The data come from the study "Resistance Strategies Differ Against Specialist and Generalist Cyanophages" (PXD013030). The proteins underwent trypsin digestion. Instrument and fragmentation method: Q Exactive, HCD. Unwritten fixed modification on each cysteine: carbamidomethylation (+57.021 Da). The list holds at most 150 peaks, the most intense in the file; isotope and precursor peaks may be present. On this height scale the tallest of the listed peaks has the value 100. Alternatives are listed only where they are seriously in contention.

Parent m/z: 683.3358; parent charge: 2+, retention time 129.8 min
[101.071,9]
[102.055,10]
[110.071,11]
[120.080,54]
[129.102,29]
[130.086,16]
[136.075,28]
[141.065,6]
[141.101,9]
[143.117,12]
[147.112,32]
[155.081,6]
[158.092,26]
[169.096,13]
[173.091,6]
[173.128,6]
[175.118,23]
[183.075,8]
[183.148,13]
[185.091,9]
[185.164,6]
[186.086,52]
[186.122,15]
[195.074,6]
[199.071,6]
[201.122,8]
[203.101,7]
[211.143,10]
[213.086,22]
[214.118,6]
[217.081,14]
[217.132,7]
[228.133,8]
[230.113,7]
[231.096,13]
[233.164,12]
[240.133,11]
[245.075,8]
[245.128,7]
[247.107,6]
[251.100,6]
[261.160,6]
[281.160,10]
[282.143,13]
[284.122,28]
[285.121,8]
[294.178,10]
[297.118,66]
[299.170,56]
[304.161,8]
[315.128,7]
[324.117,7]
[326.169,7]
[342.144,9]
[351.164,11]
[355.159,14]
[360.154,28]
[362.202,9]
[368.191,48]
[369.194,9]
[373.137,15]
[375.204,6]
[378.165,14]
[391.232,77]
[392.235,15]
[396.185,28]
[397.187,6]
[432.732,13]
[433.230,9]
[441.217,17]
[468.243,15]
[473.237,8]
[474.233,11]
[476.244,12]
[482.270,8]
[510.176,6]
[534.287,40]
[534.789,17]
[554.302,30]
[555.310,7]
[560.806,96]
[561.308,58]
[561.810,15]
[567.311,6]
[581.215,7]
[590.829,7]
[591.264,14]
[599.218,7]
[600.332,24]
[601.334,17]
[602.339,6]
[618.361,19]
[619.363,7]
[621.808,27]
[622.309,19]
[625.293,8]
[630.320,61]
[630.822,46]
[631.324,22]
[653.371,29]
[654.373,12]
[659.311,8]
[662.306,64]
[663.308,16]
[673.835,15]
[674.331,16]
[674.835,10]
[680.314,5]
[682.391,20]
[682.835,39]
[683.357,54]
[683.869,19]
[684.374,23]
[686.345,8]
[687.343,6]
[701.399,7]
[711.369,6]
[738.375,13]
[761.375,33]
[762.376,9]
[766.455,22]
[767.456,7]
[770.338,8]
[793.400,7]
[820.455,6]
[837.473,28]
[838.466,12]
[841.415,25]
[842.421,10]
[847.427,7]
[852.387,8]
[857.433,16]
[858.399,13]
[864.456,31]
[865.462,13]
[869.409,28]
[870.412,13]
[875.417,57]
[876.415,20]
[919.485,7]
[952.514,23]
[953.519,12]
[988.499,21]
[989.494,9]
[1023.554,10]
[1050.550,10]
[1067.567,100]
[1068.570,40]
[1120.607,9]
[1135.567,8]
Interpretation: ETFLNVADNSGAK 99%
PTMs: none
Formula: C58H92N16O22
Theoretical neutral mass: 1364.6572 Da
Mass error: -0.1 ppm
Matched intensity: 20%
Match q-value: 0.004
Observed mass: 1364.657 Da
Residues the ladder does not order: E1-T2, S10-A12
Interpreted peaks:
102.055  a1
120.080  immonium F
129.102  y1-H2O
130.086  y1-NH3
147.112  y1
201.122  y2-NH3
203.101  a2
213.086  b2-H2O
231.096  b2
360.154  b3-H2O
362.202  y4
378.165  b3
473.237  b4-H2O
476.244  y5
591.264  y6
662.306  y7
663.308  y7 isotope
674.331  precursor-H2O++
674.835  precursor-H2O++ isotope
686.345  b6-H2O
687.343  b6-H2O isotope
761.375  y8
762.376  y8 isotope
875.417  y9
876.415  y9 isotope
988.499  y10
1135.567  y11